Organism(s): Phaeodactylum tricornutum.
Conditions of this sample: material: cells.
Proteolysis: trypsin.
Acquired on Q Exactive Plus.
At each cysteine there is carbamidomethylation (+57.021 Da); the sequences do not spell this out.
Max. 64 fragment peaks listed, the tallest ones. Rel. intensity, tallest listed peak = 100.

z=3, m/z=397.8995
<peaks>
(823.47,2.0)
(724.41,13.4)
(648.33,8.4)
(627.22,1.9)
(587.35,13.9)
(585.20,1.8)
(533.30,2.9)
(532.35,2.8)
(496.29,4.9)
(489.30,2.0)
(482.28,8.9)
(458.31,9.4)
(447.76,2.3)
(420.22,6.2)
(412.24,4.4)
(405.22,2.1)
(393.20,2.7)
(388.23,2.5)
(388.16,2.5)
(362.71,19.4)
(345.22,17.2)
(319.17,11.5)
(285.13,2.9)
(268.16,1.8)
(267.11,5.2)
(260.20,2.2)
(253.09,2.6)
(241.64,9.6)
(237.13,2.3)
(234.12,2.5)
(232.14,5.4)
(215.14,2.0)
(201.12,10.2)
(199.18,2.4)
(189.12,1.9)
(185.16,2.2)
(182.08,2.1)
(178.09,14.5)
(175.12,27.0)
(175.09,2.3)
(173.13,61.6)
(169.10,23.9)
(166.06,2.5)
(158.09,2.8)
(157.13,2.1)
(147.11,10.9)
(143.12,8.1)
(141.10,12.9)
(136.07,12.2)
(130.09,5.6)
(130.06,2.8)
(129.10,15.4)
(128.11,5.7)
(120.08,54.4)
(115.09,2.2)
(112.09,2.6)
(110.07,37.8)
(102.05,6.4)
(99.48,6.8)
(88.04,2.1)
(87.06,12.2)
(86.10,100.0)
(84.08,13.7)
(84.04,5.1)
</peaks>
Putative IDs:
- SIPAVHEILGR (almost certain, 99%)
PTMs: none
Elemental formula: C53H90N16O15
Monoisotopic mass: 1190.6772 Da
Share of listed intensity explained: 60%
Bond coverage: 9 of 10
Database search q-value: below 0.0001
Measured neutral mass: 1190.677 Da
Peak identities: 175.12 (y1+) | 232.14 (y2+) | 345.22 (y3+) | 458.31 (y4+) | 587.35 (y5+) | 724.41 (y6+) | 362.71 (y6++) | 412.24 (y7++) | 447.76 (y8++) | 496.29 (y9++) | 201.12 (b2+) | 158.09 (y1-NH3+) | 173.13 (a2+) | 141.10 (int PA-CO) | 169.10 (int PA) | 237.13 (int VH) | 267.11 (int HE) | 268.16 (int PAV) | 405.22 (int PAVH) | 84.04 (E-H2O immonium) | 86.10 (L/I immonium) | 102.05 (E immonium) | 110.07 (H immonium) | 112.09 (R-NH3 immonium)
Likely interfering peptide: NFFHDLTGSR (3+, m/z 398.53): 319.17 (y3+) | 420.22 (y4+) | 533.30 (y5+) | 648.33 (y6+)